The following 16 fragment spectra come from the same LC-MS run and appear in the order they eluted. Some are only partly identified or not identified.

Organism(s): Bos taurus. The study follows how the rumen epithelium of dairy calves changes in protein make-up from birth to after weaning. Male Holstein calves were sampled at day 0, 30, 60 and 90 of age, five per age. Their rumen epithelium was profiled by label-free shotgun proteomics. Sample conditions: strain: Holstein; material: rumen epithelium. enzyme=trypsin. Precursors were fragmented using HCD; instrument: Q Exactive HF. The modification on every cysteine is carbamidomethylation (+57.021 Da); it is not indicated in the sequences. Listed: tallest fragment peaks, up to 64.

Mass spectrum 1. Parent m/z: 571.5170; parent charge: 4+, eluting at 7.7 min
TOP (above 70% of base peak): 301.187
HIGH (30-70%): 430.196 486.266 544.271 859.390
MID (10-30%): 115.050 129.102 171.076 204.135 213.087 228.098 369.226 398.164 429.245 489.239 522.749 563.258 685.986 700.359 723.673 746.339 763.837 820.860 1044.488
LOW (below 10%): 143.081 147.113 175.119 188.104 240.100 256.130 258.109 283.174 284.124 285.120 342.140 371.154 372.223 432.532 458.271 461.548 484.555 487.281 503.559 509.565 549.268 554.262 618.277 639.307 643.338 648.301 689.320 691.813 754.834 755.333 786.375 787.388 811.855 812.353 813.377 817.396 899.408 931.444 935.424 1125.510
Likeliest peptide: GGP[+15.9949]GGP[+15.9949]GP[+15.9949]KGDKGEP[+15.9949]GSSGVDGAPGK (70%)
Interpreted peaks:
  147.113 y1
  204.135 y2
  301.187 y3
  372.223 y4
  429.245 y5
  544.271 y6
  643.338 y7
  700.359 y8
  787.388 y9
  931.444 y11
  1044.488 y12
  522.749 y12^2+
  685.986 y23^3+
  723.673 y24^3+
  115.050 b2
  228.098 b3
  285.120 b4
  342.140 b5
  820.860 b19^2+
  129.102 y1-H2O
  283.174 y3-H2O
  811.855 b19-H2O^2+
  812.353 b19-NH3^2+
  143.081 int(GP[+15.9949]-CO)
  171.076 int(GP[+15.9949])
  258.109 int(P[+15.9949]GS)
  284.124 int(P[+15.9949]GP[+15.9949])
  398.164 int(P[+15.9949]GGP[+15.9949]G)

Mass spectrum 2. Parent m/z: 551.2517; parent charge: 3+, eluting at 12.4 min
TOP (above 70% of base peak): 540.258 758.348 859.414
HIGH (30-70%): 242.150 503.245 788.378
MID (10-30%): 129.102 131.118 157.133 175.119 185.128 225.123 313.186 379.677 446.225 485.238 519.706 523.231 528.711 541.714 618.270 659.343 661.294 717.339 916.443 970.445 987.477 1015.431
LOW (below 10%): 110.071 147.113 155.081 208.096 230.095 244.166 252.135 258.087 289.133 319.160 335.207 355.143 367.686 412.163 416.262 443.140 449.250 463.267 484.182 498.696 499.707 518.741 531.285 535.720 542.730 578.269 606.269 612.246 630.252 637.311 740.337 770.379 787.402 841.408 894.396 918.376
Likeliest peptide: GPRGDPGEAGPQ[+0.9840]GDQGR (25%); alternatively GPRGDPGEAGPQGDQ[+0.9840]GR (15%)
Positional isomers that this scan does not fully resolve.
Interpreted peaks (first sequence):
  175.119 y1
  661.294 y6
  758.348 y7
  379.677 y7^2+
  1015.431 y10
  155.081 b2
  637.311 b7
  319.160 b7^2+
  894.396 b10
  740.337 y7-H2O
  499.707 y10-NH3^2+

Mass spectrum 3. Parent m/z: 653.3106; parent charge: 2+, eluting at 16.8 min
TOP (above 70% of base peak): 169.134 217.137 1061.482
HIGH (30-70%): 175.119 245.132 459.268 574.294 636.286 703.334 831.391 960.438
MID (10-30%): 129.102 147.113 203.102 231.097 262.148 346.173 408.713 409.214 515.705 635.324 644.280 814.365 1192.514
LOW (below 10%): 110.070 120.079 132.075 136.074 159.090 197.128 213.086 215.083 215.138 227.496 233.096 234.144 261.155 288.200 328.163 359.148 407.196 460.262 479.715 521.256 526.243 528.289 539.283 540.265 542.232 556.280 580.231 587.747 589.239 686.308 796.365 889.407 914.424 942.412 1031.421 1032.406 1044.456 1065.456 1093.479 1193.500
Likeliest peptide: LMTEQEN[+0.9840]GNLR (98%)
Calculated monoisotopic mass: 1304.6031 Da | Backbone bonds with an ion: 9 of 10
Interpreted peaks:
  175.119 y1
  288.200 y2
  459.268 y4
  574.294 y5
  703.334 y6
  831.391 y7
  960.438 y8
  1061.482 y9
  1192.514 y10
  245.132 b2
  346.173 b3
  686.308 y6-NH3
  814.365 y7-NH3
  407.196 y7-H2O^2+
  942.412 y8-H2O
  1044.456 y9-NH3
  328.163 b3-H2O
  217.137 a2
  203.102 int(TE-CO)
  213.086 int(TE-H2O)
  215.083 int(MT-H2O)
  231.097 int(TE)
  233.096 int(MT)

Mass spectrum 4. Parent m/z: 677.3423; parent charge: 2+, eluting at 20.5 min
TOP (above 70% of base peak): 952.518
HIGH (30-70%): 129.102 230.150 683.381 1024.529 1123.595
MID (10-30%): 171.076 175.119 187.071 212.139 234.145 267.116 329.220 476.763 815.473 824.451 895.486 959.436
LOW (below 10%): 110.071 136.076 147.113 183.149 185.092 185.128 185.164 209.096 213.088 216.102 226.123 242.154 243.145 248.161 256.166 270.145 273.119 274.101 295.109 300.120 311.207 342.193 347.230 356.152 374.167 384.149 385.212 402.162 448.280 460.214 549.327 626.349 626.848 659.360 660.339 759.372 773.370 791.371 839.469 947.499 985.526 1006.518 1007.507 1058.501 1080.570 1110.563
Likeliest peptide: GESGAP[+15.9949]GVP[+15.9949]GIAGPR (35%)
Interpreted peaks:
  175.119 y1
  683.381 y7
  342.193 y7^2+
  839.469 y9
  952.518 y10
  476.763 y10^2+
  1080.570 y12
  187.071 b2
  274.101 b3
  402.162 b5
  1006.518 y11-NH3
  384.149 b5-H2O
  374.167 a5
  270.145 int(P[+15.9949]GV)

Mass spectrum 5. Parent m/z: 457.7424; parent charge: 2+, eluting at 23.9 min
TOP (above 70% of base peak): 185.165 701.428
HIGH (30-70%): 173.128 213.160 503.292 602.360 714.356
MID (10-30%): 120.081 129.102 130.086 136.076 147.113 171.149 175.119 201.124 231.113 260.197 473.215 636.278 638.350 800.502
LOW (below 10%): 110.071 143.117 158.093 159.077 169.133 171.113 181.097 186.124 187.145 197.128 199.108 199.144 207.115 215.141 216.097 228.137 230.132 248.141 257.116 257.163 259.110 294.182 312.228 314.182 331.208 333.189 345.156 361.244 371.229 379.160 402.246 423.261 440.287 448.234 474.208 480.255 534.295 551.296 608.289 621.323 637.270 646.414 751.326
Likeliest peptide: QFSQYIK with an M+1 precursor (80%)
Interpreted peaks:
  147.113 y1
  260.197 y2
  423.261 y3
  638.350 y5
  129.102 y1-H2O
  130.086 y1-NH3
  534.295 y4-NH3
  621.323 y5-NH3
  259.110 b2-NH3
  345.156 b3-H2O
  473.215 b4-H2O
  636.278 b5-H2O
  637.270 b5-NH3
  248.141 a2
  448.234 prec-H2O^2+
  379.160 int(SQY)
  120.081 imm(F)
  136.076 imm(Y)

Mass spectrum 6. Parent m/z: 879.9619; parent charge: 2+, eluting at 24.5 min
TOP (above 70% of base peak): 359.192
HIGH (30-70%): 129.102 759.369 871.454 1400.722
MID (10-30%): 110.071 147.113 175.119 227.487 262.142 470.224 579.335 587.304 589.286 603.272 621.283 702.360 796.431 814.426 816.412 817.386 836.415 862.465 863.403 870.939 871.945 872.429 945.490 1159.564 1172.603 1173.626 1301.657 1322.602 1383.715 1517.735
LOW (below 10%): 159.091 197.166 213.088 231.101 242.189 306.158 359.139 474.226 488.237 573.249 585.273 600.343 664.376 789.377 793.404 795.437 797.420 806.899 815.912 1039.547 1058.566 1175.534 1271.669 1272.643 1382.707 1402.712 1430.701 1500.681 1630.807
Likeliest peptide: IKSQ[+0.9840]ELEVKNAAANDK (80%)
Interpreted peaks:
  147.113 y1
  262.142 y2
  589.286 y6
  1172.603 y11
  1301.657 y12
  1430.701 y13
  1517.735 y14
  759.369 y14^2+
  242.189 b2
  587.304 b5
  1383.715 b13
  806.899 b15^2+
  129.102 y1-H2O
  1500.681 y14-NH3
  814.426 y15-H2O^2+
  1039.547 b9-NH3
  870.939 prec-H2O^2+
  871.454 prec-NH3^2+

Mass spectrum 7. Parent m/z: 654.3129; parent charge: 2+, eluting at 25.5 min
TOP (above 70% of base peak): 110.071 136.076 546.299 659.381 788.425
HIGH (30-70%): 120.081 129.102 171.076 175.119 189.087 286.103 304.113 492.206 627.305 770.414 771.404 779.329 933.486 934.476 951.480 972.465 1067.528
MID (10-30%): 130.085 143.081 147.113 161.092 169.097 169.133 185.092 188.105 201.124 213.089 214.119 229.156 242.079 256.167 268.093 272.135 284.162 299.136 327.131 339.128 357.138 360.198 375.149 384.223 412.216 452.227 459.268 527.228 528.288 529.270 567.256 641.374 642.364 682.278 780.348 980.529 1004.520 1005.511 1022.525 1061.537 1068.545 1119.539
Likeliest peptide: STD[-18.0106]AYELSVANR (70%); alternatively STDAYE[-18.0106]LSVANR (10%)
Positional isomers that this scan does not fully resolve.
Interpreted peaks (first sequence):
  175.119 y1
  360.198 y3
  459.268 y4
  546.299 y5
  659.381 y6
  788.425 y7
  951.480 y8
  1022.525 y9
  1119.539 y10
  189.087 b2
  286.103 b3
  357.138 b4
  272.135 y2-NH3
  528.288 y5-H2O
  529.270 y5-NH3
  641.374 y6-H2O
  770.414 y7-H2O
  771.404 y7-NH3
  933.486 y8-H2O
  1004.520 y9-H2O
  171.076 b2-H2O
  268.093 b3-H2O
  339.128 b4-H2O
  161.092 a2
  201.124 int(LS)
  136.076 imm(Y)

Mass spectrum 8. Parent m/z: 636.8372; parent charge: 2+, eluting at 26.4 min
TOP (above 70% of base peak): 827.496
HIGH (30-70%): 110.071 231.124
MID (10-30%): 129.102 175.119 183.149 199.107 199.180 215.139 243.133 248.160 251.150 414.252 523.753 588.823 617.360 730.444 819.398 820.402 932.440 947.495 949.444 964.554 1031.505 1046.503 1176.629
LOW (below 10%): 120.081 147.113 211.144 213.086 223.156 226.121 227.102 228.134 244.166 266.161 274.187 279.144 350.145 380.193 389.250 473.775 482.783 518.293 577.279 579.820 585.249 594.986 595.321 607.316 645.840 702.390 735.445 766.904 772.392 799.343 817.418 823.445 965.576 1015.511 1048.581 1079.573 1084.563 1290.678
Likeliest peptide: LLPEGSVDVDTK (90%)
Calculated monoisotopic mass: 1271.6609 Da | Backbone bonds with an ion: 6 of 11
Interpreted peaks:
  147.113 y1
  248.160 y2
  577.279 y5
  820.402 y8
  949.444 y9
  1046.503 y10
  523.753 y10^2+
  129.102 y1-H2O
  199.180 a2

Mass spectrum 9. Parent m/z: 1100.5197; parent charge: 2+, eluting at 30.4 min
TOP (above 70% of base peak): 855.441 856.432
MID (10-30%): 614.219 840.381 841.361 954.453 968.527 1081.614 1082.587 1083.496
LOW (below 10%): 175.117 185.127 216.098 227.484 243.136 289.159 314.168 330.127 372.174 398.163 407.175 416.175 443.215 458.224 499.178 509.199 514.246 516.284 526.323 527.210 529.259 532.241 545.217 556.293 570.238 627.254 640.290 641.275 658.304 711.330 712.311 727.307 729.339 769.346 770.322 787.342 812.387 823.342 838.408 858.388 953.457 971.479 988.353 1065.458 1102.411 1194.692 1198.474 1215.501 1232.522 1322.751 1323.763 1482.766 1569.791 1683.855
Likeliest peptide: NTN[+0.9840]DANSCQIIIPQNQVNR (85%); alternatively N[+0.9840]TNDANSCQIIIPQNQVNR (5%)
Positional isomers that this scan does not fully resolve.
Calculated monoisotopic mass: 2199.0338 Da | Backbone bonds with an ion: 12 of 18
Interpreted peaks (first sequence):
  175.117 y1
  289.159 y2
  516.284 y4
  855.441 y7
  968.527 y8
  1081.614 y9
  1194.692 y10
  1322.751 y11
  1482.766 y12
  1569.791 y13
  1683.855 y14
  216.098 b2
  1232.522 b11
  838.408 y7-NH3
  499.178 b5-H2O
  988.353 b9-H2O
  1102.411 b10-NH3
  1215.501 b11-NH3
  1323.763 y11 13C

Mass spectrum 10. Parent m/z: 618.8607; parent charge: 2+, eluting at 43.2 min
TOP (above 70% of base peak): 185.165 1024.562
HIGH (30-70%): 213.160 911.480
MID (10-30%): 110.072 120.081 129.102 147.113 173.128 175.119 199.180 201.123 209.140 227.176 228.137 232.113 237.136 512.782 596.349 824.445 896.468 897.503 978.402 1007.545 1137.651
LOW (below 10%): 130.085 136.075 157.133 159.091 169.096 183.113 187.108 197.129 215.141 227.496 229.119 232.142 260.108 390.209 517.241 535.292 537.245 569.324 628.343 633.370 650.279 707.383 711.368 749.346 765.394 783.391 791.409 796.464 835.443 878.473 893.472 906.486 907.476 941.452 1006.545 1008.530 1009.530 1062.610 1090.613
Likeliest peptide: VIISLQLTAEK + a sodium ion in place of a proton (+21.982 Da) (site open) (90%)
Interpreted peaks:
  147.113 y1
  711.368 y6
  824.445 y7
  911.480 y8
  1024.562 y9
  512.782 y9^2+
  1137.651 y10
  569.324 y10^2+
  213.160 b2
  1090.613 b10
  129.102 y1-H2O
  130.085 y1-NH3
  893.472 y8-H2O
  1006.545 y9-H2O
  1007.545 y9-NH3
  185.165 a2
  1062.610 a10
  173.128 int(IS-CO)
  183.113 int(IS-H2O)
  197.129 int(LT-H2O)
  199.180 int(II-CO)
  201.123 int(IS)
  215.141 int(LT)
  227.176 int(II)

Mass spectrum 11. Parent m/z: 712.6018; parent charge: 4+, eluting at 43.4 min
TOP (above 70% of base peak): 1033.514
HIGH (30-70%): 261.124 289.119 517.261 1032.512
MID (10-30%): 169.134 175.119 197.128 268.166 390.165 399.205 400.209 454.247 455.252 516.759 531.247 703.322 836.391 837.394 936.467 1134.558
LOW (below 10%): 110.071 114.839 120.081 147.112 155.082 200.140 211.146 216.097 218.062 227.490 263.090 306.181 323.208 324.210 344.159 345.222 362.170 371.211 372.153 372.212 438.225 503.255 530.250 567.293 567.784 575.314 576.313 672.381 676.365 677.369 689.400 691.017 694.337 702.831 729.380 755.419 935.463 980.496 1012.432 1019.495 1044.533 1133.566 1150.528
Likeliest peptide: GCSQVNIQGDFMHSRPPGVLVASYAR with an M+1 precursor (45%)
Interpreted peaks:
  175.119 y1
  567.293 y5
  755.419 y14^2+
  980.496 y18^2+
  1044.533 y19^2+
  218.062 b2
  110.071 imm(H)
  120.081 imm(F)

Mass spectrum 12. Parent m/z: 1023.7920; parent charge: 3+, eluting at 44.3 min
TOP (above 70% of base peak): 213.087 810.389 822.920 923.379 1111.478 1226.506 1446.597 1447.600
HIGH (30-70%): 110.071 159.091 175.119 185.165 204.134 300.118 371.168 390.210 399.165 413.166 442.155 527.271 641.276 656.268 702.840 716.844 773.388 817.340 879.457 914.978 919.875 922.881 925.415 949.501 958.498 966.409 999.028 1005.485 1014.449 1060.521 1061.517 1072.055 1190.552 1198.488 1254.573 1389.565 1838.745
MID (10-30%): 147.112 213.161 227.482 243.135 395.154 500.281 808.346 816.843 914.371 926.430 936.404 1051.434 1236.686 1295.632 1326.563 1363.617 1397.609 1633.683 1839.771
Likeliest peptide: DDIGCGASGCAVCDGAHEGPVLELQPLDR with an M+1 precursor (60%)
Interpreted peaks:
  175.119 y1
  500.281 y4
  1236.686 y11
  1190.552 y22^2+
  1254.573 y24^2+
  1447.600 b28^2+
  110.071 imm(H)

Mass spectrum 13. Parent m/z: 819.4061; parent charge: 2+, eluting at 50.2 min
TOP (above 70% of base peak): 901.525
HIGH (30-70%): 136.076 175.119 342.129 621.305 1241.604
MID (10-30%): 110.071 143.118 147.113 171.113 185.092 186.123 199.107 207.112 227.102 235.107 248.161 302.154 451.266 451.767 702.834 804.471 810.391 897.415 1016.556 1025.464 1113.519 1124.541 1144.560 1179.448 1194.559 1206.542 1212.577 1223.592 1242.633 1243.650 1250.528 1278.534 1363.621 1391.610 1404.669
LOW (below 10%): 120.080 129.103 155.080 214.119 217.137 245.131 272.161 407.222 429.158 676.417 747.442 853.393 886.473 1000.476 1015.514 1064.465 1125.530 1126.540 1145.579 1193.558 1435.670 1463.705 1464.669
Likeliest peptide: IMGIPEEEQMGLLR with a sodium ion in place of a proton (+21.982 Da); the site is not settled (40%)
Interpreted peaks:
  175.119 y1
  1126.540 y9
  1223.592 y10
  245.131 b2
  302.154 b3
  1463.705 b13
  1206.542 y10-NH3
  217.137 a2
  810.391 prec-H2O^2+

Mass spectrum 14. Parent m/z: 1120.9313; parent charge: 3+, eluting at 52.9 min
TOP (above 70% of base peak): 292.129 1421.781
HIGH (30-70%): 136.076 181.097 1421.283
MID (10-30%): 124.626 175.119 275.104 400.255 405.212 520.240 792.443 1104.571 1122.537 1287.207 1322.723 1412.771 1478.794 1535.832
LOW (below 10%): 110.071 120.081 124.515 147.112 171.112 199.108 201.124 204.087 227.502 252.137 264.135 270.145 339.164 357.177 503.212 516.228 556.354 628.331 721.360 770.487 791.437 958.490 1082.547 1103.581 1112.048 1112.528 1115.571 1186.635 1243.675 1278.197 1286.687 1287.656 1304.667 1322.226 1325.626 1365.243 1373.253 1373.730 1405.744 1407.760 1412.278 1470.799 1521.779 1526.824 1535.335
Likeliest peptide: YQLDPTASISAKVN[-17.0265]NSSLIGVGYTQTLRPGVK (15%); alternatively YQLDPTASISAKVNN[-17.0265]SSLIGVGYTQTLRPGVK (15%); alternatively YQLDPTASISAKVNNSSLIGVGYTQ[-17.0265]TLRPGVK (5%)
Positional isomers that this scan does not fully resolve.
Interpreted peaks (first sequence):
  147.112 y1
  400.255 y4
  556.354 y5
  770.487 y7
  1186.635 y23^2+
  1286.687 y25^2+
  1322.226 y26^2+
  1421.283 y28^2+
  1478.794 y29^2+
  1535.335 y30^2+
  292.129 b2
  405.212 b3
  520.240 b4
  1278.197 y25-NH3^2+
  1412.278 y28-H2O^2+
  1412.771 y28-NH3^2+
  1526.824 y30-NH3^2+
  275.104 b2-NH3
  503.212 b4-NH3
  1287.656 b25-NH3^2+
  264.135 a2
  171.112 int(IG)
  181.097 int(PT-H2O)
  199.108 int(PT)
  201.124 int(SI)
  270.145 int(PTA)
  357.177 int(QLD)
  136.076 imm(Y)
  1322.723 y26^2+ 13C
  1421.781 y28^2+ 13C
  1535.832 y30^2+ 13C

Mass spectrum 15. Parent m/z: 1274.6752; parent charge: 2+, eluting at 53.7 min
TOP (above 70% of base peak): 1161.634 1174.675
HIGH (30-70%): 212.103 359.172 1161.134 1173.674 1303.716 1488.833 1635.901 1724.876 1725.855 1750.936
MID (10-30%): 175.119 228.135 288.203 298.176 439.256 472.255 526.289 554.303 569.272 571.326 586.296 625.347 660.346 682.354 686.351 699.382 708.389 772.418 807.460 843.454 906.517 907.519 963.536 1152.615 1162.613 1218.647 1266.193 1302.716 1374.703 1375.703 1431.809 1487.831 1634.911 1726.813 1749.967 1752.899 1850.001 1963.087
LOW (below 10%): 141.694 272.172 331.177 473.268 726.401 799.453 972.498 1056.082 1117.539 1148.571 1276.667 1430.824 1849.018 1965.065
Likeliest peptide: none found

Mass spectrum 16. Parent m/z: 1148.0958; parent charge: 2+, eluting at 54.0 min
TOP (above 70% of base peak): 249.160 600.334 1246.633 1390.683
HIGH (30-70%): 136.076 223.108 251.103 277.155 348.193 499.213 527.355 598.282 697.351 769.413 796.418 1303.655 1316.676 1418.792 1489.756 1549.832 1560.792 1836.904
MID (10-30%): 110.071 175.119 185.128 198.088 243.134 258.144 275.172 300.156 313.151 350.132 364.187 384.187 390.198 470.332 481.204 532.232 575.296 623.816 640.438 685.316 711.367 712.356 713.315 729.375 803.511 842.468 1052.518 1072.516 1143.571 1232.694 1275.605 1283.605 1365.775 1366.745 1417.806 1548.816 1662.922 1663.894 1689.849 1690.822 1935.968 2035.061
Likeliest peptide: GCASTGVIMSVN[+0.9840]NSLYLGPILK (45%); alternatively GCASTGVIMSVNN[+0.9840]SLYLGPILK (40%)
Positional isomers that this scan does not fully resolve.
Interpreted peaks (first sequence):
  470.332 y4
  527.355 y5
  640.438 y6
  803.511 y7
  1232.694 y11
  1418.792 y13
  1549.832 y14
  1662.922 y15
  136.076 imm(Y)